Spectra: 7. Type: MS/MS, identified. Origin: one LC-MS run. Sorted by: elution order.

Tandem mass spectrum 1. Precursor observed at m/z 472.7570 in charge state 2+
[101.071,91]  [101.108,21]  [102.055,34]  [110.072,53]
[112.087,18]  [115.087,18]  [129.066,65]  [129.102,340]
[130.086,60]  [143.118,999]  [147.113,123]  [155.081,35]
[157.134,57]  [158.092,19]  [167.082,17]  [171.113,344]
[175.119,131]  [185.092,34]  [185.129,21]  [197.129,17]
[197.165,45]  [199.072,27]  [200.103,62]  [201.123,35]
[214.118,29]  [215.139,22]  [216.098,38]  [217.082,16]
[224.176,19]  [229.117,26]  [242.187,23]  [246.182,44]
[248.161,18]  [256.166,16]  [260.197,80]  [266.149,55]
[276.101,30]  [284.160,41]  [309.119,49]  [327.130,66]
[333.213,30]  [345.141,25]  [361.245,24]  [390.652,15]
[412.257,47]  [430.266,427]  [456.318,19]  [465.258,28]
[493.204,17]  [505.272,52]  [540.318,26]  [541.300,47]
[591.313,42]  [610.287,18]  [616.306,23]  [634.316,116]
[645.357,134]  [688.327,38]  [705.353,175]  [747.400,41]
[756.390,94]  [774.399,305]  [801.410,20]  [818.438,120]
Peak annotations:
  147.113 y1
  246.182 y2
  333.213 y3
  430.266 y4
  645.357 y6
  774.399 y7
  171.113 b2
  129.102 y1-18
  130.086 y1-17
  412.257 y4-18
  540.318 y5-18
  541.300 y5-17
  756.390 y7-18
  143.118 a2
  167.082 int. PS-18
  185.092 int. PS
  199.072 int. ES-18
  201.123 int. VE-28
  216.098 int. SQ
  217.082 int. ES
  229.117 int. VE
  266.149 int. PSV-18
  284.160 int. PSV
  327.130 int. ESQ-18
  345.141 int. ESQ
  101.071 Q immonium
  101.108 K immonium
  102.055 E immonium
Best hit: AVESQPSVK
Reliability: near certain, 99%
Other possibilities: none close
PTMs: none; Precursor mass error: +2.1 ppm; Explained intensity: 69%; Taxon: Chlamydomonas reinhardtii

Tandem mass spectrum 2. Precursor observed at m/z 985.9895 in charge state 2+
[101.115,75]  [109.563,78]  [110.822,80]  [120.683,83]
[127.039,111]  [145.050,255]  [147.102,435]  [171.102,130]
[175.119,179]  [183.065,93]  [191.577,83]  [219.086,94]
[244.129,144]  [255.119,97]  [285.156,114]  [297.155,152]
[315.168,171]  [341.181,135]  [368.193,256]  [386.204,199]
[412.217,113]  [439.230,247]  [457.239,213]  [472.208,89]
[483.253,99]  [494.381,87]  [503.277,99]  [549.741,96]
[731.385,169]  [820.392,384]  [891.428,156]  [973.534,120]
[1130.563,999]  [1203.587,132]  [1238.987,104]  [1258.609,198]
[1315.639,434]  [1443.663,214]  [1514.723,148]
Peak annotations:
  175.119 y1
  820.392 y8
  891.428 y9
  1130.563 y12
  1258.609 y14
  1315.639 y15
  1514.723 y17
  244.129 b3
  315.168 b4
  386.204 b5
  457.239 b6
  297.155 b4-18
  368.193 b5-18
  439.230 b6-18
  285.156 int. AAAA
Best hit: TAAAAAAQGGAPAAAPSASATMR
Reliability: very likely, 90%
Other possibilities: none close
PTMs: none; Precursor mass error: +0.2 ppm; Explained intensity: 57%; Taxon: Chlamydomonas reinhardtii

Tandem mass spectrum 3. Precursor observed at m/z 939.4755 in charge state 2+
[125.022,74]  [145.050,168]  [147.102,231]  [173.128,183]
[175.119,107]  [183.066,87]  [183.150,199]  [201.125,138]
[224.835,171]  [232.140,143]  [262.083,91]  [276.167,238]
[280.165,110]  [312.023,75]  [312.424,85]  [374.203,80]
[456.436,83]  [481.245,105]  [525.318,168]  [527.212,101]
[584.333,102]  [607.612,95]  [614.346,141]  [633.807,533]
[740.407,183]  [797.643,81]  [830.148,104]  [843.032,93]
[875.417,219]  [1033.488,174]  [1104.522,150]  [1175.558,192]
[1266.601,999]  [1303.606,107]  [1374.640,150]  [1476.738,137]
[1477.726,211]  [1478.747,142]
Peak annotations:
  175.119 y1
  232.140 y2
  525.318 y5
  740.407 y8
  1266.601 y13
  633.807 y13(2+)
  1476.738 y15
  201.125 b2
  481.245 b6-18
  173.128 a2
  527.212 int. PGQED
Best hit: SLGGSPLPGQEDTGGPPVGR
Reliability: very likely, 90%
Other possibilities: none close
PTMs: none; Precursor mass error: +4.5 ppm; Explained intensity: 43%; Taxon: Chlamydomonas reinhardtii
Likely interfering peptide: SLGFTAGAAASAPASAASDTR (2+, m/z 940.47): y2 276.167, y9 875.417, y11 1033.488, y12 1104.522, y13 1175.558

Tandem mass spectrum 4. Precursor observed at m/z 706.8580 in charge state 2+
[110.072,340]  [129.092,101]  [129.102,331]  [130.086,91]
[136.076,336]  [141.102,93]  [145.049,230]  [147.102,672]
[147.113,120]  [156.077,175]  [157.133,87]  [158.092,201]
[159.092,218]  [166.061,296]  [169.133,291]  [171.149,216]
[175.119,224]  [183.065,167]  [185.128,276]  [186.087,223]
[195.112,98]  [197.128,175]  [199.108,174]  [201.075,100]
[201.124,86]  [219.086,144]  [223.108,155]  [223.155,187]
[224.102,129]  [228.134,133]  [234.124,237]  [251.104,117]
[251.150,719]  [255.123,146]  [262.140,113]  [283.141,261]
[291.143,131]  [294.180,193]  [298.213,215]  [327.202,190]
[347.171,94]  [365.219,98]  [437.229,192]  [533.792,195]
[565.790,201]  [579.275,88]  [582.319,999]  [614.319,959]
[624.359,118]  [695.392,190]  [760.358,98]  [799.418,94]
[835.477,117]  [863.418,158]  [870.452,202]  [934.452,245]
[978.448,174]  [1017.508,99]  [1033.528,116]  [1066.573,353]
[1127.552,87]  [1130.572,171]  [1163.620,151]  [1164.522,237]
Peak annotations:
  175.119 y1
  579.275 y4
  863.418 y7
  934.452 y8
  1033.528 y9
  1130.572 y10
  565.790 y10(2+)
  614.319 y11(2+)
  186.087 b2
  283.141 b3
  799.418 y7-64
  870.452 y8-64
  1066.573 y10-64
  533.792 y10-64(2+)
  582.319 y11-64(2+)
  158.092 a2
  228.134 int. VAG
  294.180 int. PPV
  365.219 int. APPV
  159.092 W immonium
Best hit: NAPPVAGNIM(+15.99)WAR
Reliability: near certain, 98%
Other possibilities: none close
PTMs: oxidation on M10; Precursor mass error: -1.1 ppm; Explained intensity: 39%; Taxon: Chlamydomonas reinhardtii

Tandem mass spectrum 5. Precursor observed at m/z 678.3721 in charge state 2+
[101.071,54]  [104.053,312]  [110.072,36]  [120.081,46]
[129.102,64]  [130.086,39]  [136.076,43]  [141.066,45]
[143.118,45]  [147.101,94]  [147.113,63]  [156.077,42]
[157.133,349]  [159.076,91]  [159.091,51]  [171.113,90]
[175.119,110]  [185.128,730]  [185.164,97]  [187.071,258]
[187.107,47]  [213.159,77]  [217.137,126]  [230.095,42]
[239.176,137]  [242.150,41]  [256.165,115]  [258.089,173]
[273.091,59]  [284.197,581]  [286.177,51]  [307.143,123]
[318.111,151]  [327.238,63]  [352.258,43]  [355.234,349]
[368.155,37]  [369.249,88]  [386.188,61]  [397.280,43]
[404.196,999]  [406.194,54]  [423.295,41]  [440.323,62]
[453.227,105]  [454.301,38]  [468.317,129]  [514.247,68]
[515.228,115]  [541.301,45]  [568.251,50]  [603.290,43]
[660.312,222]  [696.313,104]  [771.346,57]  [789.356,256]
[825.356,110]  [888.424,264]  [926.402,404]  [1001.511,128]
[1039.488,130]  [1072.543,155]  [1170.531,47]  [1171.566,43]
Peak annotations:
  147.113 y1
  307.143 y2
  404.196 y3
  603.290 y5
  660.312 y6
  789.356 y7
  888.424 y8
  1001.511 y9
  1072.543 y10
  185.128 b2
  284.197 b3
  355.234 b4
  468.317 b5
  129.102 y1-18
  130.086 y1-17
  386.188 y3-18
  514.247 y4-18
  515.228 y4-17
  771.346 y7-18
  157.133 a2
  327.238 a4
  440.323 a5
  143.118 int. VA-28
  171.113 int. VA
  185.164 int. LV-28
  213.159 int. LV
  230.095 int. PC(+57.02)-28
  258.089 int. PC(+57.02)
  397.280 int. LVAL
  101.071 Q immonium
Best hit: ALVALVEGAQPC(+57.02)K
Reliability: near certain, 99%
Other possibilities: none close
PTMs: carbamidomethylation on C12; Precursor mass error: +1.3 ppm; Explained intensity: 63%; Taxon: Chlamydomonas reinhardtii
Likely interfering peptide: GEMITEQDMFR (2+, m/z 678.80): y1 175.119, b2 187.071, b3 318.111, y3 453.227, y4 568.251, y5 696.313, y6 825.356, y7 926.402, y8 1039.488, y9 1170.531

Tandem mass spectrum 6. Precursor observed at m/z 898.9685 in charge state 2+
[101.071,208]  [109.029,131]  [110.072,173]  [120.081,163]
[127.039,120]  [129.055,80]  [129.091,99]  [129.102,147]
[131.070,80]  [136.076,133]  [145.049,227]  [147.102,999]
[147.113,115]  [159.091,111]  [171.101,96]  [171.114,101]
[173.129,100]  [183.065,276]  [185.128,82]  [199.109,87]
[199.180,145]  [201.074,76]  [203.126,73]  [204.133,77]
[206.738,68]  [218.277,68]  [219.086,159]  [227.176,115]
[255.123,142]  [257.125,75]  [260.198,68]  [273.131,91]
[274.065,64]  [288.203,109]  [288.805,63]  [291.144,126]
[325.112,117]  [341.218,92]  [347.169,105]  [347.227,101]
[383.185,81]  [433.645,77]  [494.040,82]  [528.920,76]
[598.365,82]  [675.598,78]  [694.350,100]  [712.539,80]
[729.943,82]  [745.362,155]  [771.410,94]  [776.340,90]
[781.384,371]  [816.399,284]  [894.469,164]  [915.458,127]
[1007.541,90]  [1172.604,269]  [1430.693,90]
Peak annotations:
  147.113 y1
  204.133 y2
  745.362 y8
  816.399 y9
  915.458 y10
  1172.604 y13
  257.125 b3
  129.102 y1-18
  101.071 a2
  159.091 W immonium
Best hit: AGQPTGLGTVVAGPSGGWGK
Reliability: very likely, 90%
Other possibilities: none close
PTMs: none; Precursor mass error: +0.4 ppm; Explained intensity: 20%; Taxon: Chlamydomonas reinhardtii

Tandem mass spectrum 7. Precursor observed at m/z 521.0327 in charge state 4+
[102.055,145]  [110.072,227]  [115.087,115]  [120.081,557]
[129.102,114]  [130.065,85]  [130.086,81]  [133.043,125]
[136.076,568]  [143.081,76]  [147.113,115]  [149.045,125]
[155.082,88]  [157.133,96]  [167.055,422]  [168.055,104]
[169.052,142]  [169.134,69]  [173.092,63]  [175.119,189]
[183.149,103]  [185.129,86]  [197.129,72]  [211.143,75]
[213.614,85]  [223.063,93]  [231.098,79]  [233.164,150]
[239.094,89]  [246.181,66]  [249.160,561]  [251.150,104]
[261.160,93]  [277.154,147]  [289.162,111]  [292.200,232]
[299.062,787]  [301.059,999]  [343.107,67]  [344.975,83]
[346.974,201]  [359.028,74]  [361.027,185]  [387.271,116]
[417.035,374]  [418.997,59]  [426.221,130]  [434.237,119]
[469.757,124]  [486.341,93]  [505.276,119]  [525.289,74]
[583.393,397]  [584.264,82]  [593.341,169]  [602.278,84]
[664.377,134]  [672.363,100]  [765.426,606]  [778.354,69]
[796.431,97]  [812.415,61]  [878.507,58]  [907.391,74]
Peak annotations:
  147.113 y1
  246.181 y2
  796.431 y8
  434.237 y9(2+)
  469.757 y10(2+)
  505.276 y11(2+)
  602.278 b6
  812.415 b8
  129.102 y1-18
  130.086 y1-17
  584.264 b6-18
  102.055 E immonium
  110.072 H immonium
  120.081 F immonium
Best hit: GKDEATPLFLAAAGDHAAVVK
Reliability: very likely, 90%
Other possibilities: none close
PTMs: none; Precursor mass error: +3.1 ppm; Explained intensity: 18%; Taxon: Chlamydomonas reinhardtii

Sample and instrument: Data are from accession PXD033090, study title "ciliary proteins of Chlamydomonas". The analysed material came from Chlamydomonas reinhardtii. Sample details: strain: 21gr (CC-1690, mt+); genotype: wild type; material: cilia. Peptides were produced with trypsin as the protease. Instrument: Q Exactive HF, HCD.